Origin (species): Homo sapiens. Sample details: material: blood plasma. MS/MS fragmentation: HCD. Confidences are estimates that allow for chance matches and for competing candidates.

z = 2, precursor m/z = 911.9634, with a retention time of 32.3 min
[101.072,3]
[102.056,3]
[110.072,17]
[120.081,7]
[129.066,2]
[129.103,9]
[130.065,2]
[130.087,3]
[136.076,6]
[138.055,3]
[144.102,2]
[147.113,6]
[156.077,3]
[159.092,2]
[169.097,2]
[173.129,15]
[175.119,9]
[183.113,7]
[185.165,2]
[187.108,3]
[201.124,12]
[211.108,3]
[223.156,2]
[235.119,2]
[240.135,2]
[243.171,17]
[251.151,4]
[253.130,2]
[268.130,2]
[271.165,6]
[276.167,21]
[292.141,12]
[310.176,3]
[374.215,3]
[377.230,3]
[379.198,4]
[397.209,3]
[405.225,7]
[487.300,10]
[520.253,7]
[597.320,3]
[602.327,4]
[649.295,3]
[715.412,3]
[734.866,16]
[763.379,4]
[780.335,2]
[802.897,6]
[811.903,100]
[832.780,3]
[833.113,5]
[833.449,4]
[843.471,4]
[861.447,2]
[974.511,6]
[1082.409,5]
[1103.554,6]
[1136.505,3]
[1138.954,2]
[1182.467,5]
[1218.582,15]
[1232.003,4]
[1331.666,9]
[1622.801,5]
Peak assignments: 175.119 y1 +R, 374.215 y3 +QA, 487.300 y4 +I, 602.327 y5 +D, 715.412 y6 +L, 843.471 y7 +Q, 974.511 y8 +M, 1103.554 y9 +E, 1218.582 y10 +D, 1331.666 y11 +L, 734.866 y12^2+ +H, 763.379 y13^2+ +G, 1622.801 y14 +P, 811.903 y14^2+, 201.124 b2 +TV, 802.897 y14-H2O^2+, 183.113 b2-H2O, 173.129 a2, 223.156 internal-HL-CO, 251.151 internal-HL, 292.141 internal-PGH, 405.225 internal-PGHL, 520.253 internal-PGHLD, 649.295 internal-PGHLDE, 101.072 immonium Q, 102.056 immonium E, 110.072 immonium H
Sequences that fit:
  TVPGHLDEMQLDIQAR	99%
Formula: C77H127N23O26S
Theoretical neutral mass: 1821.9043 Da
Precursor mass error: +4.3 ppm
Intensity explained: 64%
Bond coverage: 13 of 15
Observed mass: 1821.912 Da